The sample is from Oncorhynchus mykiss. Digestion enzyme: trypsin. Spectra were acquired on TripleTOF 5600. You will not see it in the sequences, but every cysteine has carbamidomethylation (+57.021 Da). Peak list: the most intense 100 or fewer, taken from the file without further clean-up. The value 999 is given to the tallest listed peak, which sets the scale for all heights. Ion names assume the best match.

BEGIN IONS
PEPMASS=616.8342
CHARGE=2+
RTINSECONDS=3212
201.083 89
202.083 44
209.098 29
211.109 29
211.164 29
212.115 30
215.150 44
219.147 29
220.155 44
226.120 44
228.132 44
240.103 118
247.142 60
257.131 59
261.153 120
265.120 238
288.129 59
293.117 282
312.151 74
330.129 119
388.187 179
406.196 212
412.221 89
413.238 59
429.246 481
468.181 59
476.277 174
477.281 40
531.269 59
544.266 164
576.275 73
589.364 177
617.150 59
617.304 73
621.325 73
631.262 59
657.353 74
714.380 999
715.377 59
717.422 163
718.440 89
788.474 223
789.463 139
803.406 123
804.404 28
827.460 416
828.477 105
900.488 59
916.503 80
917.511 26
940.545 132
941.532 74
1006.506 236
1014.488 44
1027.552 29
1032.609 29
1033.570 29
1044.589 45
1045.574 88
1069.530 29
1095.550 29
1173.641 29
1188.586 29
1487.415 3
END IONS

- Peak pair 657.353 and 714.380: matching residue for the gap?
  The residue mass of glycine (G) is 57.021, which matches the gap of 57.027.

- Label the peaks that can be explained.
    261.153 y2
  429.246 y4
  544.266 y5
  657.353 y6
  714.380 y7
  827.460 y8
  940.545 y9
  293.117 b2
  406.196 b3
  412.221 y4-NH3
  388.187 b3-H2O
  1069.530 b10-NH3
  265.120 a2
  715.377 y7 isotope

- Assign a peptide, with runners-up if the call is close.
  EYLIGIDPANK
P(correct): 0.90

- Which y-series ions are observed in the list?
  y2, y4, y5, y6, y7, y8 and y9.

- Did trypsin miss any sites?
  None were missed.

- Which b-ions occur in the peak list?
  b2 and b3.

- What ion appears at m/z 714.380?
  m/z 714.380 represents y7, namely the last 7 residues (GIDPANK), charge 1+.